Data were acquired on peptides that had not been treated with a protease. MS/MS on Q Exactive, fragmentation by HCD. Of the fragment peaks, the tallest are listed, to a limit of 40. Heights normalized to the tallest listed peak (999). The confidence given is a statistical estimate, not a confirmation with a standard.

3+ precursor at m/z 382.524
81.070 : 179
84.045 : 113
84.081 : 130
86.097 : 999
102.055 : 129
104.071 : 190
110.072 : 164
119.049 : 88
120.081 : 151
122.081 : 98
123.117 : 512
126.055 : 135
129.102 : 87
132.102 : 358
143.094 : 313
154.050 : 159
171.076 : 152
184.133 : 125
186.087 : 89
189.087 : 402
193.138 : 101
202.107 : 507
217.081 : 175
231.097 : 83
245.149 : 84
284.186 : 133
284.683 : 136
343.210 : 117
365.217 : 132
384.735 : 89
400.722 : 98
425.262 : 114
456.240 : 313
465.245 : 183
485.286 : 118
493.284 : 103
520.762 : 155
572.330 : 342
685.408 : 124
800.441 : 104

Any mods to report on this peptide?
No.

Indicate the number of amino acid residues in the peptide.
Length: 9 residues.

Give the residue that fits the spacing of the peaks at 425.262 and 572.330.
gap=147.068; residue=phenylalanine (F); residue mass=147.068

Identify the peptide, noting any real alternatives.
SEEDIFRHL
P(correct): 99%

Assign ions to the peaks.
imm E-H2O	84.045
imm L/I	86.097
imm E	102.055
imm H	110.072
imm F	120.081
y1	132.102
a2	189.087
b2	217.081
y5^2	343.210
y6^2	400.722
y3	425.262
y7-H2O^2	456.240
y7^2	465.245
y8-H2O^2	520.762
y4	572.330
y5	685.408
y6	800.441

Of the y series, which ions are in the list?
y1, y3, y4, y5, y6 and y7.

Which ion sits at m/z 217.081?
The annotation at m/z 217.081 is b2, which stands for the first 2 residues (SE), charge 1+.

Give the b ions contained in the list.
b2.